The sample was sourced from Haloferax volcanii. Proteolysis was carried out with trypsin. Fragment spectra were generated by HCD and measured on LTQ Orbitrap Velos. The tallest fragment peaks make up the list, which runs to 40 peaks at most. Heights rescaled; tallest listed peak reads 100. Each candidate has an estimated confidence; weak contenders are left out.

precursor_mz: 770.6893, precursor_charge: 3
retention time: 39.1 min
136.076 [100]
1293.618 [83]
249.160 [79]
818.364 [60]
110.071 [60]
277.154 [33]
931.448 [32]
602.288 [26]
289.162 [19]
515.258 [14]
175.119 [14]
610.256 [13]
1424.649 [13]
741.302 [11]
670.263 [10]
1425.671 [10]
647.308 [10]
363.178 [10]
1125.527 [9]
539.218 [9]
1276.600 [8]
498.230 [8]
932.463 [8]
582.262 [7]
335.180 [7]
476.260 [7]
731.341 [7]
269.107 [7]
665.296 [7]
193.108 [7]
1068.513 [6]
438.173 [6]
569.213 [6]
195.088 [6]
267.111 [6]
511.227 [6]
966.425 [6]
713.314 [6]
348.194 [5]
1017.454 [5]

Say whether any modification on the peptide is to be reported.
Modifications to report: none.

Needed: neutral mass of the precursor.
Result 2309.046 Da; calc: (m/z − 1.00728) × 3.

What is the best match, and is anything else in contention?
YLATGNEHMPAGHISESPENR - 0.99

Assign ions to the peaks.
- 110.071: immonium H
- 136.076: immonium Y
- 175.119: y1
- 195.088: internal-GH
- 249.160: a2
- 267.111: internal-EH
- 269.107: internal-HM
- 277.154: b2
- 289.162: y2
- 348.194: b3
- 363.178: internal-PAGH
- 438.173: internal-GNEH
- 476.260: internal-PAGHI
- 498.230: y4-NH3
- 515.258: y4
- 602.288: y5
- 647.308: y12 2+
- 713.314: y6-H2O
- 818.364: y7
- 931.448: y8
- 1017.454: b9
- 1068.513: y9
- 1125.527: y10
- 1276.600: y12-NH3
- 1293.618: y12
- 1424.649: y13

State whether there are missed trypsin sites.
No missed sites.